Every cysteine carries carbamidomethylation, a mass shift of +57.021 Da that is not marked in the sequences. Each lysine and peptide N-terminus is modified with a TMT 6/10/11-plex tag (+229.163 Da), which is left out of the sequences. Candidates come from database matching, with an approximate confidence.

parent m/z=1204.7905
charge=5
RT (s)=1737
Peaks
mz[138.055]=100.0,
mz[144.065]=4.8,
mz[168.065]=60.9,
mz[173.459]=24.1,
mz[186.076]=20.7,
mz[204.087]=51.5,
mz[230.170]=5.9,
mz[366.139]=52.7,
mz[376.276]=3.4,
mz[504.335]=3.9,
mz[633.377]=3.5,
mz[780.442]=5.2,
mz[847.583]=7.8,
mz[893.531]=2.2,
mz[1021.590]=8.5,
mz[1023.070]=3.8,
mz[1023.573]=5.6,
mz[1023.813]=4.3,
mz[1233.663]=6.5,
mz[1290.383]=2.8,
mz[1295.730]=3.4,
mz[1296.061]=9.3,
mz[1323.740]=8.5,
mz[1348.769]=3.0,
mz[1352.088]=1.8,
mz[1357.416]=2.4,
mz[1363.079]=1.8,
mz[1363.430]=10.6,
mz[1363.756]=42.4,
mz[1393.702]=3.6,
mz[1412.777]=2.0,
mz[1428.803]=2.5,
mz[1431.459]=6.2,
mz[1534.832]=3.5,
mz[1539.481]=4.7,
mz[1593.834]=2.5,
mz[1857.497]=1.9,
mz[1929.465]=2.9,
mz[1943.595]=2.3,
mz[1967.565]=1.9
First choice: FLKPYTLEEQKNLTVCPDGALFEQK carrying about 2134 Da of N-glycan of unsettled composition, taking the precursor as the M+1 isotope peak [probable]
Peaks accounted for:
| m/z | ion |
|---|---|
| 376.28 | y1 |
| 504.34 | y2 |
| 633.38 | y3 |
| 780.44 | y4 |
| 893.53 | y5 |
| 1021.59 | y7 |
| 1233.66 | y9 |
| 1393.70 | y10 |
| 847.58 | b3 |
| 138.06 | HexNAc fragment |
| 144.07 | HexNAc fragment |
| 168.07 | HexNAc-2H2O |
| 186.08 | HexNAc-H2O |
| 204.09 | HexNAc |
| 366.14 | HexHexNAc |
| 1295.73 | Y0+++ |
| 1363.43 | Y1+++ |
| 230.17 | cleaved tag |
| 1296.06 | Y0+++ isotope |
| 1363.76 | Y1+++ isotope |

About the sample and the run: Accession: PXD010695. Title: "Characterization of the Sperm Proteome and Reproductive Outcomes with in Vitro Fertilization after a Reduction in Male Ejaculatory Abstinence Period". Taxon: Homo sapiens. Sample details: material: sperm from semen; clinical group: normal. Digestion of the proteins employed trypsin. The instrument was Orbitrap Fusion, and the fragmentation method was HCD.